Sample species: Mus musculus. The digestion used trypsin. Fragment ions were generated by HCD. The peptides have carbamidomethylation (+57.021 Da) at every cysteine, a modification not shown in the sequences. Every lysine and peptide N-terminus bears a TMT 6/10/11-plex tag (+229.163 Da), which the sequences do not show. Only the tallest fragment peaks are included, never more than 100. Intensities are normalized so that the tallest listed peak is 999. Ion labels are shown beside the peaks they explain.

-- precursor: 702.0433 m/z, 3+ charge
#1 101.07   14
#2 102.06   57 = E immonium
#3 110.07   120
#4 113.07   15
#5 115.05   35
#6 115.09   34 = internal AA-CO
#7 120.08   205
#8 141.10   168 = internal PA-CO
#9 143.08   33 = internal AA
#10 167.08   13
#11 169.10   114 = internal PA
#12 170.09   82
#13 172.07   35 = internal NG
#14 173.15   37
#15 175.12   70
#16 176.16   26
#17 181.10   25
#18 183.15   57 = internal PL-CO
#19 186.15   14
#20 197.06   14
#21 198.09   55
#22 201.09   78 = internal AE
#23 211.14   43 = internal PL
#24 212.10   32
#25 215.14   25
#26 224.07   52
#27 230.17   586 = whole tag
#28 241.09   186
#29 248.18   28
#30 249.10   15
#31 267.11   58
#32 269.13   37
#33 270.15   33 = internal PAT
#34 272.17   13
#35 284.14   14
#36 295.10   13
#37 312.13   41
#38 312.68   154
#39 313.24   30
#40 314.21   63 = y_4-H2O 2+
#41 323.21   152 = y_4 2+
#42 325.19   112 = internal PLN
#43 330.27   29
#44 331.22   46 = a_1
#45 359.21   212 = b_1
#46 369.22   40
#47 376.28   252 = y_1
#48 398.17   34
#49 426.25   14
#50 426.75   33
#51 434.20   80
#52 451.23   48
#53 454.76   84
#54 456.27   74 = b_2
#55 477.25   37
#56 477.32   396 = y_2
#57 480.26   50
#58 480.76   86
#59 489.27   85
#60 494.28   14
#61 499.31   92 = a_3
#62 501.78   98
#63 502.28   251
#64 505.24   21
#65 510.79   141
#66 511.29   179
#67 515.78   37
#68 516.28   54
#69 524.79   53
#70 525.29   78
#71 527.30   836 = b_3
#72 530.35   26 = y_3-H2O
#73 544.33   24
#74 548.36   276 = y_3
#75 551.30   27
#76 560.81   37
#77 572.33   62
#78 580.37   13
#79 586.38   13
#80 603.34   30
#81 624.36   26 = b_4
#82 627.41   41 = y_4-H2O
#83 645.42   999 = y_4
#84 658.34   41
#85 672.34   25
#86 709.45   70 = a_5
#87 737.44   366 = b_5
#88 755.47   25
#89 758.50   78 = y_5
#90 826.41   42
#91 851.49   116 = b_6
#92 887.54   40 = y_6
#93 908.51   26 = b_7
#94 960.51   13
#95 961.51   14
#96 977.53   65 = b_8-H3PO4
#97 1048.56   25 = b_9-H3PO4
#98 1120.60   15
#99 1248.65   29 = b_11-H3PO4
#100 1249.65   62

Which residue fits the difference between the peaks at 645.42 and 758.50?
Delta = 113.08; match: leucine or isoleucine (L/I) (residue mass 113.08).

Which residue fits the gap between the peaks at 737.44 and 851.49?
Difference 114.05, in line with asparagine (N) (residue mass 114.04).

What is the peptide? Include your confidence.
- EPAPLNGS[+79.9663]AAELPATK (0.99)

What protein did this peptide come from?
Paralemmin-1 (Palm, Q9Z0P4), residues 338 to 353.

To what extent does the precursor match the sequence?
Calc. m/z 702.0412, error +2.9 ppm.